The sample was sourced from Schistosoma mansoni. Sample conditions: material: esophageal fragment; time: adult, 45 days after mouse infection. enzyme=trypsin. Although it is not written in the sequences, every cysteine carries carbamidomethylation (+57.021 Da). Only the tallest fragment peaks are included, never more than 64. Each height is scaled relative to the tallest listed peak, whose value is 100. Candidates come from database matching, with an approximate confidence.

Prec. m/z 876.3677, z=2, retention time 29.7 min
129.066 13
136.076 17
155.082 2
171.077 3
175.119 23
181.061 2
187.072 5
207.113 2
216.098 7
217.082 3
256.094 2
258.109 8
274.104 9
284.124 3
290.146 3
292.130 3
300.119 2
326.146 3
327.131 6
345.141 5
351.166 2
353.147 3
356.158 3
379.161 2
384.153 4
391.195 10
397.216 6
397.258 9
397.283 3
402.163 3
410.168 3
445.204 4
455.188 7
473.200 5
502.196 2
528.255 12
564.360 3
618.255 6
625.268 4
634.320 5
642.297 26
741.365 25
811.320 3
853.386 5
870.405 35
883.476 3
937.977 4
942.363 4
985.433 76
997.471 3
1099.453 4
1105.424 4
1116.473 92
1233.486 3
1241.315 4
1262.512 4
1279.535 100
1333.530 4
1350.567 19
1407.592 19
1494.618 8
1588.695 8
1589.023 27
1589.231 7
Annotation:
mz,ion
175.119,y1 +R
290.146,y2 +D
391.195,y3 +T
528.255,y4 +H
642.297,y5 +N
741.365,y6 +V
870.405,y7 +E
985.433,y8 +D
1116.473,y9 +M
1279.535,y10 +Y
1350.567,y11 +A
1407.592,y12 +G
1494.618,y13 +S
129.066,b2 +AG
258.109,b3 +E
345.141,b4 +S
402.163,b5 +G
473.200,b6 +A
625.268,y5-NH3
853.386,y7-NH3
1099.453,y9-NH3
1262.512,y10-NH3
327.131,b4-H2O
384.153,b5-H2O
455.188,b6-H2O
618.255,b7-H2O
445.204,a6
187.072,int(GE)
216.098,int(SGA)
217.082,int(ES)
256.094,int(GES-H2O)
274.104,int(GES)
292.130,int(GAY)
379.161,int(SGAY)
136.076,imm. Y
Best match: AGESGAYMDEVNHTDR
Confidence: confident, 99%
Monoisotopic mass: 1750.7217 Da
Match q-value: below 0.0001
Protein: ANK_REP_REGION domain-containing protein (A0A3Q0KJ74)
Measured neutral mass: 1750.721 Da
Order not fixed by the main ion series: A1-G2